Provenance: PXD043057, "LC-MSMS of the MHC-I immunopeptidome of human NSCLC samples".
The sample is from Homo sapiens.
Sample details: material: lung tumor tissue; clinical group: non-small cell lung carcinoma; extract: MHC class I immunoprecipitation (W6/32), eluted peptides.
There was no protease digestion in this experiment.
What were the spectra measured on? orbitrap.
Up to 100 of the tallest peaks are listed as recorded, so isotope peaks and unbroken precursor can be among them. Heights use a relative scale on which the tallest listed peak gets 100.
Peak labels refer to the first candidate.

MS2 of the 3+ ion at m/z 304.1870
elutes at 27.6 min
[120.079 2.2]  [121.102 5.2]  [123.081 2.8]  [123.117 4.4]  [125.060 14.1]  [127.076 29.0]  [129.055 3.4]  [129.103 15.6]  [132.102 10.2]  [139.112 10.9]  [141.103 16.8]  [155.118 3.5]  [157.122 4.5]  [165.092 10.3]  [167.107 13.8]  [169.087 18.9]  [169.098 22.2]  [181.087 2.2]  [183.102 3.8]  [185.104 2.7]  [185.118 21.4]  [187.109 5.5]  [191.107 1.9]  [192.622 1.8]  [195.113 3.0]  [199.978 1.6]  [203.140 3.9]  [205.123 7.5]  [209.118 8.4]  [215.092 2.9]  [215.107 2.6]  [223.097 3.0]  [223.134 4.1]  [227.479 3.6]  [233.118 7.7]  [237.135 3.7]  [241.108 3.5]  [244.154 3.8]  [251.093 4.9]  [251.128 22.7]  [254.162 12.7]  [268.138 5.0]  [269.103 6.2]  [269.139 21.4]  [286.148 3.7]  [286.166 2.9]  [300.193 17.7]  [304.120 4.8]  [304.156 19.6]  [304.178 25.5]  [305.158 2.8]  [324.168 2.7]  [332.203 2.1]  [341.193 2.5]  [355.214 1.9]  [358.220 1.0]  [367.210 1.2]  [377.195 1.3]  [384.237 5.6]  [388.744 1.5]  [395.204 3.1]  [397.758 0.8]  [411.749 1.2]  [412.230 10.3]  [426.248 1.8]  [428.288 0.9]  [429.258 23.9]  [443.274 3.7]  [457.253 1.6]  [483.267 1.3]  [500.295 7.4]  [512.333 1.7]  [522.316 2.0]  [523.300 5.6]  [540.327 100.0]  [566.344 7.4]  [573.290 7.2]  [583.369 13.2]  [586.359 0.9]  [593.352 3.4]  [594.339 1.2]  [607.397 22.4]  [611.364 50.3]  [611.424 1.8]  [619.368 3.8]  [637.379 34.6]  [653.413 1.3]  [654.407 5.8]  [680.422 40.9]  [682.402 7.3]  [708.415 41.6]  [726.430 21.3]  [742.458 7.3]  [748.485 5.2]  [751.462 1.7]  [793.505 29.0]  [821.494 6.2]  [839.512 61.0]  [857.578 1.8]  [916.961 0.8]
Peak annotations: 132.10 -> y1 +L; 203.14 -> y2 +A; 300.19 -> y3 +P; 428.29 -> y4 +K; 586.36 -> y6 +SA; 742.46 -> y7 +R; 839.51 -> y8 +P; 169.10 -> b2 +AP; 412.23 -> b4 +RS; 483.27 -> b5 +A; 611.36 -> b6 +K; 708.42 -> b7 +P; 821.49 -> y8-18; 411.75 -> y8-17(2+); 395.20 -> b4-17; 593.35 -> b6-18; 594.34 -> b6-17; 141.10 -> a2; 384.24 -> a4; 583.37 -> a6; 680.42 -> a7; 341.19 -> internal PRS; 443.27 -> internal RSAK; 540.33 -> internal PRSAK; 637.38 -> internal PRSAKP
Assignment: APRSAKPAL - firm
PTMs: none
Elemental formula: C40H71N13O11
Calculated monoisotopic mass: 909.5396 Da
Explained intensity: 46%
Backbone bonds with an ion: 8 of 8
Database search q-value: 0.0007
Organism: Homo sapiens
Residues whose order the peaks leave open: none